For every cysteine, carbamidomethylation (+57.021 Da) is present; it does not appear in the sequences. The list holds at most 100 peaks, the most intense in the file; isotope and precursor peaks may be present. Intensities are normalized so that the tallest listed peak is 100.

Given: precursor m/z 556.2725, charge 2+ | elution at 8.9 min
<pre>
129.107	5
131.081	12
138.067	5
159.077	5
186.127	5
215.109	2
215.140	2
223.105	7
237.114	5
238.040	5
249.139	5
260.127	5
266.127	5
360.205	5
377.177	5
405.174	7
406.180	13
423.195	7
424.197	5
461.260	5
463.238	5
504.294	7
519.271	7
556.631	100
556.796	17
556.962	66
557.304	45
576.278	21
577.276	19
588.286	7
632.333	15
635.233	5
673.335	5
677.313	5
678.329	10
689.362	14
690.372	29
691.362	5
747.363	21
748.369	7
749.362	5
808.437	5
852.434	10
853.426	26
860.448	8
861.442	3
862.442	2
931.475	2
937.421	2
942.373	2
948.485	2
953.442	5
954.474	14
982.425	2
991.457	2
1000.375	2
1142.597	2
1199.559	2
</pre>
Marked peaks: 131.08 a2; 159.08 b2; 260.13 b3; 405.17 b4-18; 423.20 b4; 576.28 y5; 689.36 y6; 852.43 y7; 937.42 b9
Top hit: SATYINTEGR - very strong
PTMs: none
Formula: C46H74N14O18
Calculated mass: 1110.5306 Da
Error: -0.1 ppm
Intensity explained: 13%
Cleavages seen: 5 of 9
Precursor neutral mass: 1110.530 Da

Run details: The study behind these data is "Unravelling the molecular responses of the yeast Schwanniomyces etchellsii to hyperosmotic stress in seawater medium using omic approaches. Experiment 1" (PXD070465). Experimental condition: organism: Schwanniomyces etchellsii; strain: CECT 11406; material: yeast cells. Digested with trypsin. The peptides were measured on TripleTOF 6600+.